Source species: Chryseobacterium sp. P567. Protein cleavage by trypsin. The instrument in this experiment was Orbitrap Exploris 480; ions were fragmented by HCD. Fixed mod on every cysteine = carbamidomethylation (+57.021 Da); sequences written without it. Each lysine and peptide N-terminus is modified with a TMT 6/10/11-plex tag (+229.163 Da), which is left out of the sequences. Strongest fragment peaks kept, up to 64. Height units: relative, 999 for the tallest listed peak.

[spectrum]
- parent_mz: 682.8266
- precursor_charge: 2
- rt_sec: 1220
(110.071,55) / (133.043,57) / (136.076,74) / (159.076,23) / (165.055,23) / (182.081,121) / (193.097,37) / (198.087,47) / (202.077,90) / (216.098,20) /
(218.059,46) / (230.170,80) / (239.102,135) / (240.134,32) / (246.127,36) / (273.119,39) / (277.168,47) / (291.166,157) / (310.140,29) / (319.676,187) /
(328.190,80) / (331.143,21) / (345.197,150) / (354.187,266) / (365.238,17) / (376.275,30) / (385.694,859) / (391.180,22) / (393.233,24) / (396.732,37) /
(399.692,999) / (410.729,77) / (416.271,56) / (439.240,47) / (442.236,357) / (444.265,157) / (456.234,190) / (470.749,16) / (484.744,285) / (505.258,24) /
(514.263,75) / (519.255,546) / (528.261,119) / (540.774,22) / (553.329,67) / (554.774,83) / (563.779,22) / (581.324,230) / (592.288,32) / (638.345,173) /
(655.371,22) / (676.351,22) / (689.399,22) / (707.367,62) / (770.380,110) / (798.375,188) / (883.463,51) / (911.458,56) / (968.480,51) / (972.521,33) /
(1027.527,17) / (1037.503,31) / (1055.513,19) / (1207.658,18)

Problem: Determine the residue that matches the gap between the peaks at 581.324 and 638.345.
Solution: Taking the difference yields 57.021, in agreement with glycine (G), residue mass 57.021.

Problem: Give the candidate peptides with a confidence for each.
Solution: DVHGCIGSAGY
Posterior probability: 99%
Could also be: -

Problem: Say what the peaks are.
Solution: 399.692 b5^2, 519.255 b8-18^2, 484.744 b7^2, 581.324 b3, 456.234 b6^2, 798.375 b5, 638.345 b4, 444.265 b2, 345.197 b1, 239.102 y2, 182.081 y1, 528.261 b8^2, 770.380 a5, 554.774 b9-18^2, 230.170 cleaved tag, 136.076 imm(Y), 553.329 a3, 133.043 imm(C(cam)), 416.271 a2, 911.458 b6, 110.071 imm(H), 968.480 b7, 883.463 a6, 198.087 internal-GSA-18, 218.059 internal-GC, 273.119 internal-GSAG, 592.288 b10^2, 1037.503 b8-18, 310.140 y3, 159.076 internal-SA, 563.779 b9^2, 331.143 internal-GCI, 216.098 internal-GSA, 1055.513 b8

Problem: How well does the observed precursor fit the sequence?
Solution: The expected m/z is 682.8269, making the error -0.5 ppm.